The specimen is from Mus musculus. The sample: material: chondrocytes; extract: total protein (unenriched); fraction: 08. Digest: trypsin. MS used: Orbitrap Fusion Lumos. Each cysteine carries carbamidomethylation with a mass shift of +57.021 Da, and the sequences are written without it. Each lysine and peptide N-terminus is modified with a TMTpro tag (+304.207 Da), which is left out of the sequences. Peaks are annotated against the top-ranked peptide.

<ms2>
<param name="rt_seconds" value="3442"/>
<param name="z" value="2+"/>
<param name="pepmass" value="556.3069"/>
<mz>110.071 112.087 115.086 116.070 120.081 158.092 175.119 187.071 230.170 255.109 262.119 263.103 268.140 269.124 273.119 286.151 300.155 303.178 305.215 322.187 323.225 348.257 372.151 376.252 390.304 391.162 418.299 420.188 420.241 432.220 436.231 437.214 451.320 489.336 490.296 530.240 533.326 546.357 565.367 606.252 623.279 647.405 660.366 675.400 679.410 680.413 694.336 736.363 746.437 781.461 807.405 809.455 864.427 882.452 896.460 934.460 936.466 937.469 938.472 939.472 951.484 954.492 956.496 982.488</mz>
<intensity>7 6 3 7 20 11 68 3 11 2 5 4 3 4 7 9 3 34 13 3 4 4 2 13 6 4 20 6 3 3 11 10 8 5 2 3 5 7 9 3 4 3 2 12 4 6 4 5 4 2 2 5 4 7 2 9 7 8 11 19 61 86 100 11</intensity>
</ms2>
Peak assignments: 175.119 -> y1 +R, 437.214 -> y3 +FD, 623.279 -> y5 +GE, 736.363 -> y6 +I, 376.252 -> b1 +A, 489.336 -> b2 +I, 546.357 -> b3 +G, 675.400 -> b4 +E, 158.092 -> y1-NH3, 273.119 -> y2-NH3, 420.188 -> y3-NH3, 606.252 -> y5-NH3, 348.257 -> a1, 647.405 -> a4, 300.155 -> IGE internal, 112.087 -> immonium R-NH3, 120.081 -> immonium F, 305.215 -> intact tag
Match: AIGEFDR, probable
Modified residues: only the fixed ones
Calculated monoisotopic mass: 1110.5994 Da
Precursor error: -0.1 ppm
Precursor neutral mass: 1110.599 Da